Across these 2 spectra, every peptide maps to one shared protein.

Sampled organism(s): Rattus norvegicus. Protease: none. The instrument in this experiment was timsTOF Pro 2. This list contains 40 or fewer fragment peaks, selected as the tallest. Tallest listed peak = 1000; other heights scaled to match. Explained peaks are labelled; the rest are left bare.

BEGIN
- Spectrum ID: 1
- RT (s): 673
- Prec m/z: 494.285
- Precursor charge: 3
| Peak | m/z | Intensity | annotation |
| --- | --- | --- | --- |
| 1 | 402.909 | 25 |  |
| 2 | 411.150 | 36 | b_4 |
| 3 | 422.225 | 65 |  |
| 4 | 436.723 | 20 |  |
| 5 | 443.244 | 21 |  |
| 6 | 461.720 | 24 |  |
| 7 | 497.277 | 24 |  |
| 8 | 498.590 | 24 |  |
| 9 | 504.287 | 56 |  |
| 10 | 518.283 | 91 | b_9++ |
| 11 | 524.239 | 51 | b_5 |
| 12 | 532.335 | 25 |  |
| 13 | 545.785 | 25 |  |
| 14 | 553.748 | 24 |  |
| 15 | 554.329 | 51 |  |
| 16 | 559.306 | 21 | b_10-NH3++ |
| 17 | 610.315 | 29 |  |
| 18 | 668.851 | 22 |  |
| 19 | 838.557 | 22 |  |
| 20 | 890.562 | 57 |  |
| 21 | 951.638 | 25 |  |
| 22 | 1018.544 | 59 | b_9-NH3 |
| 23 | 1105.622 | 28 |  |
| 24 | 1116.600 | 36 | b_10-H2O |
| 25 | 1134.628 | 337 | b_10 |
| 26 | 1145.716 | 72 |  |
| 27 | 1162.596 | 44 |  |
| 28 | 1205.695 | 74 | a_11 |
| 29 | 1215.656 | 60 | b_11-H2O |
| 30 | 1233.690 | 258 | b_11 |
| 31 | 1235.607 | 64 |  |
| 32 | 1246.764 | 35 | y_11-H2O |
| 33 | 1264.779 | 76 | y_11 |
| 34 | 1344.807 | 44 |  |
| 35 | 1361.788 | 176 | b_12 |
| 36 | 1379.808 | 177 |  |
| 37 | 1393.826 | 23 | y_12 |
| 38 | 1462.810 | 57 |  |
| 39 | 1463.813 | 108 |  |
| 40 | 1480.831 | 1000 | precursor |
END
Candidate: SEGHLKRNIVVKT, probability 99%

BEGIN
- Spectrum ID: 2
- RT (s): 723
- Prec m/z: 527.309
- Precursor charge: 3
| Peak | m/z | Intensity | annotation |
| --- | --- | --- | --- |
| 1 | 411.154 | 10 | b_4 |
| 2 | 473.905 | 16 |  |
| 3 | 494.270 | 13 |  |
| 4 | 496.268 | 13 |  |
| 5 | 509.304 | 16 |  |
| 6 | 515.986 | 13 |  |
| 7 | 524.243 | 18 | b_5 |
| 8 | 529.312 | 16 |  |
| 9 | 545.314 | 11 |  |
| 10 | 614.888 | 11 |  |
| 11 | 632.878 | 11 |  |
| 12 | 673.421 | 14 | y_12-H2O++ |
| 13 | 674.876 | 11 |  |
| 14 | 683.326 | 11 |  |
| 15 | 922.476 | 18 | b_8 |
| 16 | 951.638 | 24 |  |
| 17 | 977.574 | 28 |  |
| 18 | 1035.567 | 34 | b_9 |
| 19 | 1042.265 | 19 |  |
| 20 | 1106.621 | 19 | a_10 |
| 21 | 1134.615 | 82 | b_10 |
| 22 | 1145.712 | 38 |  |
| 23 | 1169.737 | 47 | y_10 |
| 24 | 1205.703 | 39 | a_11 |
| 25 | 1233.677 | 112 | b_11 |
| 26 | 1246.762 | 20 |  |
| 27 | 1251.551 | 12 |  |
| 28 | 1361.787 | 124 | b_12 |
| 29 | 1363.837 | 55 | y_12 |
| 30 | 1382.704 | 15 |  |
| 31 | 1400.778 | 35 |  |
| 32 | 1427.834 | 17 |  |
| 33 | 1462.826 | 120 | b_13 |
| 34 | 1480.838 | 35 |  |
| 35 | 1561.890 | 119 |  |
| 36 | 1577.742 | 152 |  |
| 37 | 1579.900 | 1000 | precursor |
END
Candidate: SEGHLKRNIVVKTV, probability 99%

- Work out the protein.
  Glial fibrillary acidic protein (Gfap, P47819).

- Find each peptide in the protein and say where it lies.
  SEGHLKRNIVVKT (398-410), SEGHLKRNIVVKTV (398-411).

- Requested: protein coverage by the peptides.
  14 of the 430 residues, or 3%.